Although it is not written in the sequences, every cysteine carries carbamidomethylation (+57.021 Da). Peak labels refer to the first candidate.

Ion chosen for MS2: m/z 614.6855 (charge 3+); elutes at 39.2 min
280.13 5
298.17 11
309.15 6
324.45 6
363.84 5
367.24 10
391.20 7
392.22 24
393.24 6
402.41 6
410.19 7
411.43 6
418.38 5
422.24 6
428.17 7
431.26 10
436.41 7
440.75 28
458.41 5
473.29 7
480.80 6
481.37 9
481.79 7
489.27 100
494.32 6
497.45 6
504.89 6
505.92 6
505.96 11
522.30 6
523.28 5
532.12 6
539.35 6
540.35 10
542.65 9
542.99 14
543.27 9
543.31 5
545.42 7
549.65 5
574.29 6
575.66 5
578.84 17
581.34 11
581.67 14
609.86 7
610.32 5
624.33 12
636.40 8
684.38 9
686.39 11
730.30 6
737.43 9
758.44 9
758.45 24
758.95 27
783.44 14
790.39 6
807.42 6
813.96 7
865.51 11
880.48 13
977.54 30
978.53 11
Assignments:
- 298.17: internal PVT
- 309.15: b3-H2O
- 392.22: y7++
- 422.24: internal PQPV
- 440.75: y8++
- 481.79: b9++
- 489.27: y9++
- 505.96: y14+++
- 523.28: b5
- 539.35: internal PVTIK
- 578.84: b11++
- 609.86: y11++
- 624.33: b6
- 686.39: y6
- 737.43: b7
- 758.45: y14++
- 758.95: y14++ isotope
- 783.44: y7
- 813.96: y15-NH3++
- 865.51: b8
- 880.48: y8
- 977.54: y9
Best candidate: TPQPVTIKPPPPEVVSR (99%)
Mods: none
Matched intensity: 56%
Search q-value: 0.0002
Protein's organism: Homo sapiens
Neutral mass: 1841.035 Da
Residues whose order the peaks leave open: T1-Q3, P4-V5, P12-R17

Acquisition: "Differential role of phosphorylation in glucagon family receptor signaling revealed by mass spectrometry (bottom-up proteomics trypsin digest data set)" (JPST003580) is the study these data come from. The analysed material came from Homo sapiens. Sample conditions: strain: FreeStyle 293-F; material: cells; treatment: biotinylated GCGR antagonist; dose: 1 µM; time: 10 min. Digestion enzyme: trypsin.